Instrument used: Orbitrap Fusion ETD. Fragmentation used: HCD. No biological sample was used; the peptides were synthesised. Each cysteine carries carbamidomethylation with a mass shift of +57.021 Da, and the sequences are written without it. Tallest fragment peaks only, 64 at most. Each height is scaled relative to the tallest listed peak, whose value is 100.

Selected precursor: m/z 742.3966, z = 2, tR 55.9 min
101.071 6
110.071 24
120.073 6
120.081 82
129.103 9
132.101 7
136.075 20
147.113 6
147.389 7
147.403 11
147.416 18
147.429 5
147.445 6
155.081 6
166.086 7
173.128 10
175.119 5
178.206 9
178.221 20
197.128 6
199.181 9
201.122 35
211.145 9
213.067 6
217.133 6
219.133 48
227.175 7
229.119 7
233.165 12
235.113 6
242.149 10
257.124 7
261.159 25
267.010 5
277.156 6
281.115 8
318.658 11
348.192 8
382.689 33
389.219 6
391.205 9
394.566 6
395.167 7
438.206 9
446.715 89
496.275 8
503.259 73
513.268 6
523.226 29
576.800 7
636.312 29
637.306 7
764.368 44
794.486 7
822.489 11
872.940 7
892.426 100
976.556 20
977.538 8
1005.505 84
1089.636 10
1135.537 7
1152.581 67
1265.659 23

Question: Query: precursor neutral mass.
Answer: 1482.779 Da [(m/z − 1.00728) × 2].

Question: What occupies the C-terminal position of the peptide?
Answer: Leucine or isoleucine (L/I).

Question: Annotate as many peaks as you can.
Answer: 132.10 [y1], 219.13 [y2], 1089.64 [y9], 395.17 [b4], 523.23 [b5], 636.31 [b6], 318.66 [b6++], 764.37 [b7], 382.69 [b7++], 892.43 [b8], 446.72 [b8++], 1005.51 [b9], 503.26 [b9++], 1152.58 [b10], 576.80 [b10++], 1265.66 [b11], 201.12 [y2-H2O], 438.21 [b8-NH3++], 1135.54 [b10-NH3], 233.17 [internal LF-CO], 242.15 [internal QL], 257.12 [internal QQ], 261.16 [internal LF], 348.19 [internal FLS], 389.22 [internal QLF], 101.07 [imm(Q)], 110.07 [imm(H)], 120.08 [imm(F)], 637.31 [b6 isotope]

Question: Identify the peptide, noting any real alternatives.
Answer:
1. HDAAQLQQLFLSL (confidence 99%)

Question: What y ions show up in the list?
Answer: y1, y2 and y9.

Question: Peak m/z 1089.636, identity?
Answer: The peak at m/z 1089.636 comes from y9, that is, the last 9 residues (QLQQLFLSL), charge 1+.